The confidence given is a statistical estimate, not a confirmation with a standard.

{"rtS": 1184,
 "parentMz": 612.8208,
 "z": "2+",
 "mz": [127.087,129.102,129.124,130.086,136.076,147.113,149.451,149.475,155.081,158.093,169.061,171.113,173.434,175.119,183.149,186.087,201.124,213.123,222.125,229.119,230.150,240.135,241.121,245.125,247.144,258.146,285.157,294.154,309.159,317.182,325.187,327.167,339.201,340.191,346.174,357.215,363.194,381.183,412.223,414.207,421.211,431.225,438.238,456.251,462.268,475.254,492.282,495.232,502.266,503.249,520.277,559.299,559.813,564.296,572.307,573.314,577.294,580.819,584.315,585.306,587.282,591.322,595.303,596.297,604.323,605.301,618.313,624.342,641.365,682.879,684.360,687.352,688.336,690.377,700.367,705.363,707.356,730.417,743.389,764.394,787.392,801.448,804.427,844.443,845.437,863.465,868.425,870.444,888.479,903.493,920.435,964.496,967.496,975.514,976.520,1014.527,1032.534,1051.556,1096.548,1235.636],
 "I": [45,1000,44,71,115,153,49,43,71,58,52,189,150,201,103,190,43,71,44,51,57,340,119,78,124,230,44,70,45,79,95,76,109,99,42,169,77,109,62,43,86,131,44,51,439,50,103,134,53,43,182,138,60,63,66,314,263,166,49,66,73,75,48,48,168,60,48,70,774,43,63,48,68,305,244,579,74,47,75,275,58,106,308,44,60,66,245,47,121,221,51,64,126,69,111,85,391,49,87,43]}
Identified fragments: 147.113 [y1] | 294.154 [y2] | 381.183 [y3] | 495.232 [y4] | 705.363 [y6] | 868.425 [y7] | 967.496 [y8] | 1096.548 [y9] | 258.146 [b2] | 357.215 [b3] | 520.277 [b4] | 730.417 [b6] | 129.102 [y1-H2O] | 130.086 [y1-NH3] | 317.182 [y3-CH4SO] | 431.225 [y4-CH4SO] | 641.365 [y6-CH4SO] | 687.352 [y6-H2O] | 688.336 [y6-NH3] | 804.427 [y7-CH4SO] | 903.493 [y8-CH4SO] | 1032.534 [y9-CH4SO] | 240.135 [b2-H2O] | 241.121 [b2-NH3] | 339.201 [b3-H2O] | 340.191 [b3-NH3] | 502.266 [b4-H2O] | 503.249 [b4-NH3] | 1014.527 [b9-CH4SO] | 230.150 [a2] | 492.282 [a4] | 580.819 [p-CH4SO^2+] | 325.187 [int(PLN)] | 412.223 [int(PLNS)] | 136.076 [imm. Y]
Hits:
1. KEVYPLNSM[+15.9949]K	99%
Mods: oxidation on M9 | Elemental formula: C54H89N13O17S | Calculated mass: 1223.6220 Da | Precursor mass error: +4.1 ppm | Intensity explained: 52% | Cleavages seen: 8 of 9 | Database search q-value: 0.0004 | Protein match: L-serine ammonia-lyase (sdaA, D5RCJ4) | Protein's organism: Fusobacterium nucleatum | Order taken from the database: P5-L6

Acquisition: Origin (species): Fusobacterium nucleatum subsp. nucleatum ATCC 23726. Conditions of this sample: strain: ATCC 23726. Protease used: trypsin. Recorded with HCD fragmentation (instrument: Orbitrap Fusion).